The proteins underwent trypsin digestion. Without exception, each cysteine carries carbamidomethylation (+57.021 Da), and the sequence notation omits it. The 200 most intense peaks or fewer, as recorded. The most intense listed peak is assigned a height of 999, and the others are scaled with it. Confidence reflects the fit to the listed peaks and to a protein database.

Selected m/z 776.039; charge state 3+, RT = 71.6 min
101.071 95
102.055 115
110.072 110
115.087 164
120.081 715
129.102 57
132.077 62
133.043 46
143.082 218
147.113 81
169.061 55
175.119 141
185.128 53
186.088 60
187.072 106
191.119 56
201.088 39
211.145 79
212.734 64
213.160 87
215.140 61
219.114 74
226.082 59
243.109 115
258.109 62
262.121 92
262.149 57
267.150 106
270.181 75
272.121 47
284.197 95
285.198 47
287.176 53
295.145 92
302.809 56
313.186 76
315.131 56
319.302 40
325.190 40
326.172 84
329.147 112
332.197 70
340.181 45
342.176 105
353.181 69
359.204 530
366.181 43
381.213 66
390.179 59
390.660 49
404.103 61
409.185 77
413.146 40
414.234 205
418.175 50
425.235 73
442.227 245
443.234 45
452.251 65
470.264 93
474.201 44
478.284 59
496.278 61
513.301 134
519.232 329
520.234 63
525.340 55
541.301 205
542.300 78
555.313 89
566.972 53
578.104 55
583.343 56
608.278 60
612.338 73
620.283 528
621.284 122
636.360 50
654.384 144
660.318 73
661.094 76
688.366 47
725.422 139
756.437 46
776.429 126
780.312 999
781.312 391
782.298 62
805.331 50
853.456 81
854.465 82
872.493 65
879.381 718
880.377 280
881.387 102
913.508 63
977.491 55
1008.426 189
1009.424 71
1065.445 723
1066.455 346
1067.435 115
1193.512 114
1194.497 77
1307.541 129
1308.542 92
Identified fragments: y1 +R = 175.119, y2 +S = 262.149, y3 +P = 359.204, y4 +C = 519.232, y5 +T = 620.283, y6 +C = 780.312, y6^2 = 390.660, y7 +V = 879.381, y8 +E = 1008.426, y9 +G = 1065.445, y10 +Q = 1193.512, y11 +N = 1307.541, b2 +AA = 143.082, b3 +E = 272.121, b4 +G = 329.147, b5 +L = 442.227, b6 +V = 541.301, b7 +L = 654.384, b8 +A = 725.422, b9 +F = 872.493, y3-17 = 342.176, a2 = 115.087, a5 = 414.234, a6 = 513.301, internal EG-18 = 169.061, internal LA = 185.128, internal QG = 186.088, internal EG = 187.072, internal AF-28 = 191.119, internal AE = 201.088, internal LV = 213.160, internal AF = 219.114, internal NQ = 243.109, internal AEG = 258.109, internal FN = 262.121, internal FF-28 = 267.150, internal GLV = 270.181, internal VLA = 284.197, internal FF = 295.145, internal QGE = 315.131, internal LAF = 332.197, internal AFF = 366.181, internal FNQ = 390.179, internal FFN = 409.185, imm Q = 101.071, imm E = 102.055, imm F = 120.081, imm C(cam) = 133.043, b5 M+1 = 443.234, y4 M+1 = 520.234, b6 M+1 = 542.300, y5 M+1 = 621.284, y6 M+1 = 781.312, y7 M+1 = 880.377, y7 M+2 = 881.387, y8 M+1 = 1009.424, y9 M+1 = 1066.455, y11 M+1 = 1308.542
Best match: AAEGLVLAFFNQGEVCTCPSR (99%)
Formula: C100H156N28O32S2; Calculated mass: 2325.0882 Da; Share of listed intensity explained: 77%; Neutral mass: 2325.095 Da; Stretches of unproven order: none